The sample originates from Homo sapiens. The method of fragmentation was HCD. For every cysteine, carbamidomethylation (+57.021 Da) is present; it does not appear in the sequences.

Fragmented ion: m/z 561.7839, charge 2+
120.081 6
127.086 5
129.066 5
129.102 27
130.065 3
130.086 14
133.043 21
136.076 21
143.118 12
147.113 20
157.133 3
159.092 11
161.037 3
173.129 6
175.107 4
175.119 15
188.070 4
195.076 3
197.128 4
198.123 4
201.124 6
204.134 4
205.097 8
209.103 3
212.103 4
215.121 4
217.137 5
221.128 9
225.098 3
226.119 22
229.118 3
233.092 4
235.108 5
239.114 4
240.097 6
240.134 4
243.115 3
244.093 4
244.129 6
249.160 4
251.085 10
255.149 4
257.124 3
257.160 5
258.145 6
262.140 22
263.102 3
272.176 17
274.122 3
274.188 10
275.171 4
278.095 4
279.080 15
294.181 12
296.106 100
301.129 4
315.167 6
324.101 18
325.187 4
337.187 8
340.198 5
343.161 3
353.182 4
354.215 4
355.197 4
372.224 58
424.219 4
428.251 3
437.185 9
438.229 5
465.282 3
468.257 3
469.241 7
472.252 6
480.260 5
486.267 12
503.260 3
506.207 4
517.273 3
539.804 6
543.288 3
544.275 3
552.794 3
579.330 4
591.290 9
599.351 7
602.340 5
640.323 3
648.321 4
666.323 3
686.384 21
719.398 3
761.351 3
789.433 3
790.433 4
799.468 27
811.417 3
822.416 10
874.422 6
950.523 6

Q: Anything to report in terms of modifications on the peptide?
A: No modification to report.

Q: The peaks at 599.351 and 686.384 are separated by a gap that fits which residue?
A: The residue matching the gap of 87.033 is serine (S), residue mass 87.032.

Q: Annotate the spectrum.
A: 296.106 (a2); 372.224 (y3); 799.468 (y7); 129.102 (y1-H2O); 226.119 (internal PQ); 136.076 (imm(Y)); 133.043 (a1); 686.384 (y6); 147.113 (y1); 324.101 (b2); 130.086 (y1-NH3); 486.267 (y4); 437.185 (b3); 599.351 (y5); 469.241 (y4-NH3); 315.167 (internal SIN); 258.145 (y2-NH3); 201.124 (internal LS); 173.129 (internal LS-CO); 257.160 (y2-H2O); 354.215 (y3-H2O); 506.207 (b4-H2O); 355.197 (y3-NH3); 325.187 (internal INP); 275.171 (y2); 212.103 (internal NP); 198.123 (internal PQ-CO); 468.257 (y4-H2O); 428.251 (internal LSIN)

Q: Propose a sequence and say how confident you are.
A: {"CYLSINPQK": 0.99}

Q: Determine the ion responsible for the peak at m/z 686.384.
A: The peak at m/z 686.384 is y6: the last 6 residues (SINPQK), charge 1+.

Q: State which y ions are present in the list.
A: y1, y2, y3, y4, y5, y6 and y7.

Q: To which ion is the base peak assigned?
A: The signal at m/z 296.106 corresponds to a2, namely the first 2 residues (CY), charge 1+, minus CO.

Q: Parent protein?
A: Beta-centractin (ACTR1B, P42025), residues 222 to 230 (other genes whose proteins hold it: 1).